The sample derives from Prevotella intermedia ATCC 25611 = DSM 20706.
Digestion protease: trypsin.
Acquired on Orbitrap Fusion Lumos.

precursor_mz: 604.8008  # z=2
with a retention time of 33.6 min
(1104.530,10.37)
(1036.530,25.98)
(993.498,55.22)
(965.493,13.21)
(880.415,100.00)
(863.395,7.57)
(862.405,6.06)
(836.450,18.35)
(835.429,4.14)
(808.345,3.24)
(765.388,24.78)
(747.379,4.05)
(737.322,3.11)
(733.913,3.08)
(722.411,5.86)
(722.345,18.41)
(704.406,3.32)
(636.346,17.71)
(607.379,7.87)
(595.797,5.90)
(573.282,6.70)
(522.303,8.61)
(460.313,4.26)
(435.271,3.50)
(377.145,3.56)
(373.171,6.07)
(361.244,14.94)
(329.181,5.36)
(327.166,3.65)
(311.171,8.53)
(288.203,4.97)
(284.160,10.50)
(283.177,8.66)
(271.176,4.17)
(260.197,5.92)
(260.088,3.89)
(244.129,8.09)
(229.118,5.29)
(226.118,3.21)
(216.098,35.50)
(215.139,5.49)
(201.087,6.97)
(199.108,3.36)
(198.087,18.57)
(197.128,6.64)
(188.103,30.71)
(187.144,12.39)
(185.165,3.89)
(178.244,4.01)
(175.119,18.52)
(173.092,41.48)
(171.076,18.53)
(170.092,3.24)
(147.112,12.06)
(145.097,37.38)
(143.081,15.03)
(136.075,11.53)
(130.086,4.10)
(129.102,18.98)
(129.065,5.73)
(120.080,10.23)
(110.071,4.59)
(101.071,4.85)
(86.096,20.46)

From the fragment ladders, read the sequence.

A neutral mass of 1207.587 Da follows from the precursor at m/z 604.8008 with charge 2+.

y ladder, read from the C-terminal end, beginning with water plus a proton (19.018):
y1 175.119: +156.101 = R
y2 288.203: +113.084 = L/I
y3 435.271: +147.068 = F
y4 522.303: +87.032 = S
y5 636.346: +114.043 = N
y6 765.388: +129.042 = E
y7 880.415: +115.027 = D
y8 993.498: +113.083 = L/I
From: last y ion; to: whole peptide (MH+); difference: 215.10 = maybe N + T, or Q + S; order not shown

b ions read from the N-terminal end; the starting point is a proton (1.007):
b2 216.098: +215.091 = maybe N + T, or Q + S; order not shown
b3 329.181: +113.083 = L/I

Partial sequence: <215.091>LDENSFLR. Leu and Ile weigh the same, so both are written L.

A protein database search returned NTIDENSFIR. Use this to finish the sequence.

NT weighs 215.091, for the gap of 215.091.
Whole peptide: calculated 1207.583 Da, measured 1207.587.

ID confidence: very high
Peak assignments: 86.10 (imm(L/I)), 120.08 (imm(F)), 175.12 (y1), 187.14 (int. TI-CO), 188.10 (a2), 197.13 (int. TI-H2O), 198.09 (b2-H2O), 215.14 (int. TI), 216.10 (b2), 229.12 (int. ID), 271.18 (y2-NH3), 288.20 (y2), 311.17 (b3-H2O), 329.18 (b3), 435.27 (y3), 522.30 (y4), 595.80 (p-H2O++), 636.35 (y5), 747.38 (y6-H2O), 765.39 (y6), 862.41 (y7-H2O), 863.40 (y7-NH3), 880.42 (y7), 993.50 (y8)
Apparently also in the isolation window: TAAENDFVTLK (2+), giving 147.11 (y1), 173.09 (b2), 244.13 (b3), 260.20 (y2), 361.24 (y3), 373.17 (b4), 460.31 (y4), 607.38 (y5), 722.41 (y6), 836.45 (y7), 965.49 (y8), 1036.53 (y9)